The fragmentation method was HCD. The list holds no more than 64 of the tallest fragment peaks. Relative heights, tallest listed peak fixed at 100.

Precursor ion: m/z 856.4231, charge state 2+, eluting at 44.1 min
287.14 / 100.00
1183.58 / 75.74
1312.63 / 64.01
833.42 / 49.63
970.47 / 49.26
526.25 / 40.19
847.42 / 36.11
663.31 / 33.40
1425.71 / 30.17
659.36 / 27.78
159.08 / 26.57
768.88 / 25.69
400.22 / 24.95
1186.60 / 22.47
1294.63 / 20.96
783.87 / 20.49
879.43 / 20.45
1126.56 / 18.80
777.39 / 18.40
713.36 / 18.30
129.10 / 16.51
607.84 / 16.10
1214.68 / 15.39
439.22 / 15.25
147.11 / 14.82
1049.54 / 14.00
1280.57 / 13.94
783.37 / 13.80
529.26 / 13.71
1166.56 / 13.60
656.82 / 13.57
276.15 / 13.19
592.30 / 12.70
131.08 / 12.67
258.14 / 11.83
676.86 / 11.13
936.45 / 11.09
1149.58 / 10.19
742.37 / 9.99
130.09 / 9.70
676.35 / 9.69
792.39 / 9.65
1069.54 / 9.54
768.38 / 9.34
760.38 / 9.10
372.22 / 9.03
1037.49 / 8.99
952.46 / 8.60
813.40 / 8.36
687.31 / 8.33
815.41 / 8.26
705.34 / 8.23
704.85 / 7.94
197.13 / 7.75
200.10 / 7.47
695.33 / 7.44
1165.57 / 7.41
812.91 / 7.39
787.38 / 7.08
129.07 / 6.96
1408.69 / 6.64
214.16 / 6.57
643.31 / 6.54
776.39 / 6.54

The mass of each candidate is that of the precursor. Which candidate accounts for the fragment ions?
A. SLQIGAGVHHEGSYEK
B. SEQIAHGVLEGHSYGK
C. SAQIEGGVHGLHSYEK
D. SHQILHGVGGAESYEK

Choose C, SAQIEGGVHGLHSYEK. Matched b and y fragment ions: 7 for A, 6 for B, 29 for C and 7 for D.

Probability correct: 0.99
What each peak is: 129.10 -> y(1)-H2O, 130.09 -> y(1)-NH3, 131.08 -> a(2), 147.11 -> y(1), 159.08 -> b(2), 200.10 -> internal AQ, 258.14 -> y(2)-H2O, 276.15 -> y(2), 287.14 -> b(3), 372.22 -> a(4), 400.22 -> b(4), 439.22 -> y(3), 526.25 -> y(4), 529.26 -> b(5), 592.30 -> y(11)(2+), 643.31 -> b(7), 656.82 -> y(12)(2+), 663.31 -> y(5), 704.85 -> y(13)-NH3(2+), 705.34 -> y(13)-NH3(2+)+i, 713.36 -> y(13)(2+), 742.37 -> b(8), 768.38 -> y(14)-H2O(2+), 768.88 -> y(14)-NH3(2+), 776.39 -> y(6), 777.39 -> y(14)(2+), 783.37 -> b(15)(2+), 783.87 -> b(15)(2+)+i, 812.91 -> y(15)(2+), 813.40 -> y(15)(2+)+i, 815.41 -> y(7)-H2O, 833.42 -> y(7), 847.42 -> parent-H2O(2+), 879.43 -> b(9), 936.45 -> b(10), 952.46 -> y(8)-H2O, 970.47 -> y(8), 1049.54 -> b(11), 1069.54 -> y(9), 1126.56 -> y(10), 1165.57 -> y(11)-H2O, 1166.56 -> y(11)-NH3, 1183.58 -> y(11), 1186.60 -> b(12), 1294.63 -> y(12)-H2O, 1312.63 -> y(12), 1408.69 -> y(13)-NH3, 1425.71 -> y(13)